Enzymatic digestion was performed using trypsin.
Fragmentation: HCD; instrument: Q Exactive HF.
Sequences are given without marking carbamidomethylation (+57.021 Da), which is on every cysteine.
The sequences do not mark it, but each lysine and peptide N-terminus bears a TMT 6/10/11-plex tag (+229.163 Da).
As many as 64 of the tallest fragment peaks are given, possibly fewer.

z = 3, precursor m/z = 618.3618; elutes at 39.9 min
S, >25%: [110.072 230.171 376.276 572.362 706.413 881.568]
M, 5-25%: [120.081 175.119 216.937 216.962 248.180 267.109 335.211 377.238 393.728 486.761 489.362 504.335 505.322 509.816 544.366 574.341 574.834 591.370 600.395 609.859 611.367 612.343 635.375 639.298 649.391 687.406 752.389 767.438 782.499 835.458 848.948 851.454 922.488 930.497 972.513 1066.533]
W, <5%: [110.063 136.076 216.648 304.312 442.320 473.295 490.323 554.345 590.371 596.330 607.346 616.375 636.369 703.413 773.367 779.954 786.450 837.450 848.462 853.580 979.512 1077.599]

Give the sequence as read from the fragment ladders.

Precursor: m/z 618.3618; charge: 3+; neutral mass: 1852.064 Da.

y series read C-terminus first; origin at water plus a proton (19.018):
y1 376.276: +357.258 = K(+229.16)
y2 504.335: +128.059 = Q
y3 635.375: +131.040 = M
y4 706.413: +71.038 = A
y5 835.458: +129.045 = E
y6 972.513: +137.055 = H
From the last y ion to the whole peptide (MH+): 880.56 = residues left unassigned

b series, N-terminal residue first, counted from a proton (1.007):
b ion 473.295: +472.288 = a gap that may be R + S, after taking off the terminal +229.16 (this step gives no order)
b ion 572.362: +99.067 = V
b ion 782.499: +210.137 = a gap that may be L/I + P (this step gives no order)
b ion 881.568: +99.069 = V

Result: {472.288}V{210.137}VHEAMQK, incomplete where a mass is shown.

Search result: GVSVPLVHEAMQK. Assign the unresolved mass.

472.288: (+229.16)-GVS, 472.285 by calculation
210.137: PL, 210.137 by calculation
The whole peptide comes to 1852.065 Da, against 1852.064 measured.

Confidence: 0.99
Peak assignments:
376.276,y1+
504.335,y2+
635.375,y3+
706.413,y4+
835.458,y5+
972.513,y6+
486.761,y6++
473.295,b3+
572.362,b4+
782.499,b6+
881.568,b7+
509.816,b8++
574.341,b9++
609.859,b10++
554.345,b4-H2O+
544.366,a4+
267.109,internal HE
110.072,immonium H
230.171,intact tag
Likely interfering peptide: MYDLVAGSHCLK/3 at m/z 618.00, with y2+ 489.362, b3+ 639.298, y3+ 649.391, b4+ 752.389, y4+ 786.450, b5+ 851.454, b6+ 922.488, b7+ 979.512